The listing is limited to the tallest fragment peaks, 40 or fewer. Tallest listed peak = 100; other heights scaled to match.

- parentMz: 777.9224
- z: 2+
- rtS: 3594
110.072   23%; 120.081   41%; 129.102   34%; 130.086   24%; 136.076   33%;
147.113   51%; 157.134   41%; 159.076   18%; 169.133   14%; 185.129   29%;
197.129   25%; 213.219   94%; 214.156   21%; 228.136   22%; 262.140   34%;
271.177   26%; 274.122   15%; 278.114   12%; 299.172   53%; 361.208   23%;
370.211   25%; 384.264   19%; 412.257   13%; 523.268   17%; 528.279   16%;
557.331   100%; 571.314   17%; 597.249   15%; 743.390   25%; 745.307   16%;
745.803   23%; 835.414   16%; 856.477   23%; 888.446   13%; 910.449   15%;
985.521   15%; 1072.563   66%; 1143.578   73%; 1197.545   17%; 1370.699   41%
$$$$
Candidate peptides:
  IAGGLASELE(cam)PVVDK [90%]
Modified residues: carbamidomethylation on E10 | Precursor error: +0.1 ppm | Cleavages seen: 11 of 14 | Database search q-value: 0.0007 | Source protein: Apolipoprotein A-II (apoa2, B3DFP9) | Residues: 87-101 | Taxon: Danio rerio
Annotation: 129.102 y1-18 | 130.086 y1-17 | 147.113 y1 | 157.134 a2 | 159.076 int AS | 169.133 int PV-28 | 185.129 b2 | 197.129 int PV | 214.156 a3 | 228.136 int GGL | 262.140 y2 | 271.177 a4 | 299.172 b4 | 361.208 y3 | 384.264 a5 | 412.257 b5 | 557.331 y5 | 743.390 y6 | 856.477 y7 | 985.521 y8 | 1072.563 y9 | 1143.578 y10

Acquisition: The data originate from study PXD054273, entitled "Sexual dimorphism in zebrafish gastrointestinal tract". This one is from Danio rerio. Sample conditions: material: gastrointestinal tract. The proteins had been digested by trypsin. How were the spectra acquired? On Q Exactive HF, using HCD.